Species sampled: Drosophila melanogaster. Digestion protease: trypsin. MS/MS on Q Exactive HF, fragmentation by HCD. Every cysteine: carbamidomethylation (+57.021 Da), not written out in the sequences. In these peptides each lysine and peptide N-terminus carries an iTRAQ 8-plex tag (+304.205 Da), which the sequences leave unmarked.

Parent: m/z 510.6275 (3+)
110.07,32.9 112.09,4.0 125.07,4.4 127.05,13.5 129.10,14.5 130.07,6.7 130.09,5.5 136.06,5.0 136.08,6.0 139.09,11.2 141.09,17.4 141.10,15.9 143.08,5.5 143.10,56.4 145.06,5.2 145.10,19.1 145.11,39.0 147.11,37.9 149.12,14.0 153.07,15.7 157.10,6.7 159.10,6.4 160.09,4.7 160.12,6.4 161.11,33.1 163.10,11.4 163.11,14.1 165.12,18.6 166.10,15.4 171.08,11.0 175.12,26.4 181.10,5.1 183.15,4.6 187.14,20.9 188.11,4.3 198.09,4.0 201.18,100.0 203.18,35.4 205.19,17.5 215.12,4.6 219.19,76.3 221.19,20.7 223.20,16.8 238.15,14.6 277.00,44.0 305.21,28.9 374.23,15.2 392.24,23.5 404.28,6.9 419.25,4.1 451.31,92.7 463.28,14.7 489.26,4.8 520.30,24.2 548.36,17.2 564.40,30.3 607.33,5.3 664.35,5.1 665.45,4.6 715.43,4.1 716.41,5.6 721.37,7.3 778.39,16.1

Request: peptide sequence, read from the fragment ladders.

Charge 3+ and m/z 510.6275 put the neutral mass of the precursor at 1528.861 Da.

The y-ion series, read from the C-terminus, with a start of 19.018 (water plus a proton):
y1 451.31: +432.29 = K(+304.21)
y2 564.40: +113.09 = L/I
y3 665.45: +101.05 = T
From the last y ion up to MH+: 864.42 = an unread stretch

The b ladder begins at 1.007 (a proton) and is read from the N-terminus:
b1 392.24: +391.23 = S with the terminal +304.21
b2 463.28: +71.04 = A
b3 520.30: +57.02 = G
b4 607.33: +87.03 = S
b5 664.35: +57.02 = G
b6 721.37: +57.02 = G
b7 778.39: +57.02 = G

Joining the ladders at b 778.39 and y 665.45: 87.04 = S

The matching sequence is SAGSGGGSTLK, which has a calculated mass of 1528.867 Da. The steps do not tell L from I, so the letters chosen there are not shown by the ladders.

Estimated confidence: 0.99
Explained peaks: y1 at 451.31, y2 at 564.40, y3 at 665.45, b1 at 392.24, b2 at 463.28, b3 at 520.30, b4 at 607.33, b5 at 664.35, b6 at 721.37, b7 at 778.39, cleaved tag at 305.21